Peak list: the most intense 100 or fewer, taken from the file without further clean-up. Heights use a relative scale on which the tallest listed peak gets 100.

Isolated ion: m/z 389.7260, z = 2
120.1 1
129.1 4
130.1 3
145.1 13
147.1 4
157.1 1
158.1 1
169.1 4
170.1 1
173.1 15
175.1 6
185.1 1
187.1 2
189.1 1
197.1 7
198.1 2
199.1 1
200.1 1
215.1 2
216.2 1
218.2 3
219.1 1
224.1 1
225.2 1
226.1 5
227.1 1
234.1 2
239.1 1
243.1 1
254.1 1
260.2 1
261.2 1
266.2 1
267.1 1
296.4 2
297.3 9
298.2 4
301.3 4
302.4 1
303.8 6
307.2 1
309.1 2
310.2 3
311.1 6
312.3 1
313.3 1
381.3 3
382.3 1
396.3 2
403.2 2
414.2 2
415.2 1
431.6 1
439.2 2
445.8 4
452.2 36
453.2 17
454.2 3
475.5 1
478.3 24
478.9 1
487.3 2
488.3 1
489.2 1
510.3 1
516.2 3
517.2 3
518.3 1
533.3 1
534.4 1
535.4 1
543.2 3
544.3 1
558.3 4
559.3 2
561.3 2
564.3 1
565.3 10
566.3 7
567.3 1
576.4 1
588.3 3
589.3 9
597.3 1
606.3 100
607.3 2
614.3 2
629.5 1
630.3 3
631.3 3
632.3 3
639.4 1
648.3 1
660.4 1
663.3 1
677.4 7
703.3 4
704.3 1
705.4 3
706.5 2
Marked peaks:
ion	m/z
y1	147.1
y2	218.2
y4	478.3
y5	606.3
y5^2	303.8
y6	677.4
b2	173.1
b4	414.2
b5	561.3
b6	632.3
y1-18	129.1
y5-18	588.3
y5-17	589.3
b5-18	543.2
a2	145.1
y5 isotope	607.3
Best hit: TAQLFAK - 99%
Modified residues: none
Molecular formula: C36H59N9O10
Explained intensity: 47%
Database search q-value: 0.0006
Neutral mass: 777.437 Da
Order taken from the database: none

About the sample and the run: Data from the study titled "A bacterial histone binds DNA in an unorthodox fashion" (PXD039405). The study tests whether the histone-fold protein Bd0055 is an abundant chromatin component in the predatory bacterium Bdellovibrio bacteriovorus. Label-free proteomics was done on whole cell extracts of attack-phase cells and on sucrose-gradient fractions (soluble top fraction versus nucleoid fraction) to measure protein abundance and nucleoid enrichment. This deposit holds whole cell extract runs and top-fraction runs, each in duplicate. Sample details: organism: Bdellovibrio bacteriovorus; material: cells; extract: sucrose gradient top fraction (soluble cytosolic proteins); method: LTQ Orbitrap Velos, CID, 120 min stepped gradient. Digestion: trypsin. Frag. method: CID. Fragment m/z values are accurate only to about 0.5.